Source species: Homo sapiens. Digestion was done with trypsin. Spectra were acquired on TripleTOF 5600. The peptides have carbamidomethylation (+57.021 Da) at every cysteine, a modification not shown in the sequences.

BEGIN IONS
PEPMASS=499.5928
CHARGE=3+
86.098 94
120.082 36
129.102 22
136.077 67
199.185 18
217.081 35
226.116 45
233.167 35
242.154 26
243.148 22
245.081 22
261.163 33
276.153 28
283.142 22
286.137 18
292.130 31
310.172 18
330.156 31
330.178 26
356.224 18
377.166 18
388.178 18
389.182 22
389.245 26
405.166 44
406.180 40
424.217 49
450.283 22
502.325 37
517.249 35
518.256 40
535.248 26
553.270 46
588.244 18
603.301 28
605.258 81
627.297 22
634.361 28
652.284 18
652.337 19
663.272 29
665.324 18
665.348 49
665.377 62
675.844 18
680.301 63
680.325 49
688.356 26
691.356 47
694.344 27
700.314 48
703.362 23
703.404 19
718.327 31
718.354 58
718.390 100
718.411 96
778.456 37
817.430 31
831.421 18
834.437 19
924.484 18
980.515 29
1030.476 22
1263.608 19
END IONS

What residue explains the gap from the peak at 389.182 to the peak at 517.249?
Difference 128.067, in line with glutamine (Q) (residue mass 128.059).

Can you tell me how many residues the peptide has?
13 residues long.

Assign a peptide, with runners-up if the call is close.
AGYPQYVSEILEK
ID confidence: 99%
Other possibilities: n/a

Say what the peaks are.
86.10	L/I immonium
129.10	y_1-H2O+
136.08	Y immonium
243.15	y_4-NH3++
276.15	y_2+
292.13	b_3+
389.18	b_4+
389.25	y_3+
502.33	y_4+
517.25	b_5+
663.27	b_6-NH3+
675.84	y_11-H2O++
680.30	b_6+
718.39	y_6+
980.52	y_8+

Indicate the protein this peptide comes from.
Leucine-rich PPR motif-containing protein, mitochondrial (LRPPRC, P42704), residues 315 to 327.

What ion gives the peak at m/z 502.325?
The peak at m/z 502.325 belongs to y_4+, i.e. the last 4 residues (ILEK), charge 1+.